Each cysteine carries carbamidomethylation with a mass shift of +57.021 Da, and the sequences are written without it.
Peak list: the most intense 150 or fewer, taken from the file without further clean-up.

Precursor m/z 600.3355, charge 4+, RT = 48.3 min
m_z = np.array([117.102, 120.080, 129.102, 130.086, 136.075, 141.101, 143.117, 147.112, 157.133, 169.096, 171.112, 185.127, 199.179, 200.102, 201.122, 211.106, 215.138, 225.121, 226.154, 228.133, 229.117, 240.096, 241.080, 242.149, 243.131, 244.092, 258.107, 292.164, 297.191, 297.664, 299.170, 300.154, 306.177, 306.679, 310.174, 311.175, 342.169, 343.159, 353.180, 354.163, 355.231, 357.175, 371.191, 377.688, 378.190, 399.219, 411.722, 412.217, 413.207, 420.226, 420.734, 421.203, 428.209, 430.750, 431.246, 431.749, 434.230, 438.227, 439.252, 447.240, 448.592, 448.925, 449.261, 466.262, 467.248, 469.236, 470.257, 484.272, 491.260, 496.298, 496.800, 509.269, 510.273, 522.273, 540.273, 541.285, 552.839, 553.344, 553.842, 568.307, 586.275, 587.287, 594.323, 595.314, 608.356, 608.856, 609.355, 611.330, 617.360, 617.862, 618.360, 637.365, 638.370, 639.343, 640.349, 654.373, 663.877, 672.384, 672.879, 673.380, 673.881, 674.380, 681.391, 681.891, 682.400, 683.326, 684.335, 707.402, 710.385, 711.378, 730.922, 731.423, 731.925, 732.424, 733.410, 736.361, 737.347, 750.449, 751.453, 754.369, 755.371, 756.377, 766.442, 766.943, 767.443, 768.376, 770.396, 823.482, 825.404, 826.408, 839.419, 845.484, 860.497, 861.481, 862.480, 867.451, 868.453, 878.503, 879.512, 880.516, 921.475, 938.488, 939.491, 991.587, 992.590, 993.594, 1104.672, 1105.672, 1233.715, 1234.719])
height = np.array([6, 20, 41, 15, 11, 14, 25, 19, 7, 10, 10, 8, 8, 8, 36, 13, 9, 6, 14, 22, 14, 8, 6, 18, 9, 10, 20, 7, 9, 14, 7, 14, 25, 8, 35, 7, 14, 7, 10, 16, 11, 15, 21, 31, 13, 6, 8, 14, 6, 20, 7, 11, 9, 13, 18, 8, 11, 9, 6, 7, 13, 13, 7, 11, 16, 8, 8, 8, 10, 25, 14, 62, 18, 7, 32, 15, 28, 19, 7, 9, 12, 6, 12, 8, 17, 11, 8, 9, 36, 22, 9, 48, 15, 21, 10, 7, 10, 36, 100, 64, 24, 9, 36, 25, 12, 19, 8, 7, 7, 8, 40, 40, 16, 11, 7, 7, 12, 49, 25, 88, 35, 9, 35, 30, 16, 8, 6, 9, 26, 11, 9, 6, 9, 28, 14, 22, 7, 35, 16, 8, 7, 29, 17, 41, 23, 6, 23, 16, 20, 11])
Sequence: APKDQVDIAVQELLQLKAQYK
Certainty: 0.99
Other possibilities: none
Modifications: none
Precursor error: -5.8 ppm
Matched intensity: 81%
Identified fragments: y11-NH3++ = 672.88, b7 = 754.37, y11-NH3++ isotope = 673.38, y4 = 509.27, y6 = 750.45, y5 = 637.37, y1-H2O = 129.10, y8 = 991.59, y12++ = 730.92, y12++ isotope = 731.42, y10++ = 617.36, int DI-CO = 201.12, y11++ = 681.39, y11-H2O++ = 672.38, y13++ = 766.44, b7 isotope = 755.37, y7 = 878.50, y2 = 310.17, b5 = 540.27, b7++ = 377.69, y13++ isotope = 766.94, b9 = 938.49, y9++ = 552.84, y7-NH3 = 861.48, int AV-CO = 143.12, y8++ = 496.30, y11++ isotope = 681.89, y6 isotope = 751.45, y11-NH3++ 2nd isotope = 673.88, y8 isotope = 992.59, y9 = 1104.67, b8 = 867.45, int QV = 228.13, y10++ isotope = 617.86, b6 = 639.34, int QEL = 371.19, int QE = 258.11, y10 = 1233.72, y1 = 147.11, y9++ isotope = 553.34, y7-NH3++ = 431.25, y4 isotope = 510.27, int LQ = 242.15, y10-H2O++ = 608.36, b9 isotope = 939.49, y12++ 2nd isotope = 731.93, y9 isotope = 1105.67, y7 isotope = 879.51, y13++ 2nd isotope = 767.44, int VQE = 357.18, y5 isotope = 638.37, y1-NH3 = 130.09, int PK = 226.15, b4 = 412.22, int DI = 229.12, y7-NH3 isotope = 862.48, a2 = 141.10, int DIA = 300.15, y8++ isotope = 496.80, b7++ isotope = 378.19, y3-NH3++ = 211.11, b7-NH3 = 737.35, int LLQ = 355.23, y10-H2O++ isotope = 608.86, y12++ 3rd isotope = 732.42, y3-NH3 = 421.20, immonium Y = 136.08, y10 isotope = 1234.72, b8++ = 434.23, b2 = 169.10, b6 isotope = 640.35, int AV = 171.11, int DQ = 244.09, int QEL-H2O = 353.18, y4-H2O = 491.26, b3 = 297.19, b7 2nd isotope = 756.38, int EL-CO = 215.14, y11-NH3++ 3rd isotope = 674.38, int PKDQV = 568.31, int AVQE = 428.21, int EL = 243.13, y10++ 2nd isotope = 618.36, int PKDQ = 469.24, y7 2nd isotope = 880.52, int VQEL = 470.26, int AQ = 200.10, y7-NH3++ isotope = 431.75, int IA = 185.13, int QELL = 484.27, int QE-H2O = 240.10, y10-H2O++ 2nd isotope = 609.36, b8 isotope = 868.45, y2-H2O = 292.16, b18+++ = 654.37, b7-H2O = 736.36, int IA-CO = 157.13, int DQV = 343.16, int AVQ = 299.17, y9++ 2nd isotope = 553.84, y2 isotope = 311.18, int VDIA = 399.22, y8 2nd isotope = 993.59, int EL-H2O = 225.12

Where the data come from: The sample analysed here came from Homo sapiens. Proteolytic enzyme: trypsin. The method of fragmentation was HCD.